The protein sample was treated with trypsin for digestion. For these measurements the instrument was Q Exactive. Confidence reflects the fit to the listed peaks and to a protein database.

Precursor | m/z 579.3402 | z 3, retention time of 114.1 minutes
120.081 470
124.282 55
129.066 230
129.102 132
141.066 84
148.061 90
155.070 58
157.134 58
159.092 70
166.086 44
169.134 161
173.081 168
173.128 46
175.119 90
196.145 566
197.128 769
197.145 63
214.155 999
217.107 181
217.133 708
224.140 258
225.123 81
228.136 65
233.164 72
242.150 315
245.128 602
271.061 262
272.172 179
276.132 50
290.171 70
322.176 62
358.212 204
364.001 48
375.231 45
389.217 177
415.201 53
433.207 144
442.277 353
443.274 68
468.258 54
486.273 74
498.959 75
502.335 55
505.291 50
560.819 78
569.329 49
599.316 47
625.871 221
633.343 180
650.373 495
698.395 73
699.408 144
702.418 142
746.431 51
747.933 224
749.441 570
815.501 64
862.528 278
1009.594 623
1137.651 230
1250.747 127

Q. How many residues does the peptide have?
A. It contains 15 residues.

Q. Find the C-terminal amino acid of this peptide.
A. That is arginine (R).

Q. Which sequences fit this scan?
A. QLPFLQFIVAHGLPR - 99%

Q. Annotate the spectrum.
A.
175.119 → y1
272.172 → y2
442.277 → y4
290.171 → y5 2+
650.373 → y6
749.441 → y7
862.528 → y8
1009.594 → y9
1137.651 → y10
569.329 → y10 2+
1250.747 → y11
625.871 → y11 2+
699.408 → y12 2+
747.933 → y13 2+
498.959 → y13 3+
242.150 → b2
486.273 → b4
633.343 → y6-NH3
560.819 → y10-NH3 2+
224.140 → b2-H2O
225.123 → b2-NH3
322.176 → b3-NH3
468.258 → b4-H2O
214.155 → a2
217.133 → internal PF-CO
245.128 → internal PF
276.132 → internal QF
358.212 → internal LPF
389.217 → internal FLQ
120.081 → imm. F
Probable co-eluting peptide: IAWEVVPQLAETIIR (3+, m/z 580.00): y4 502.335, b5 599.316, y6 702.418, y7 815.501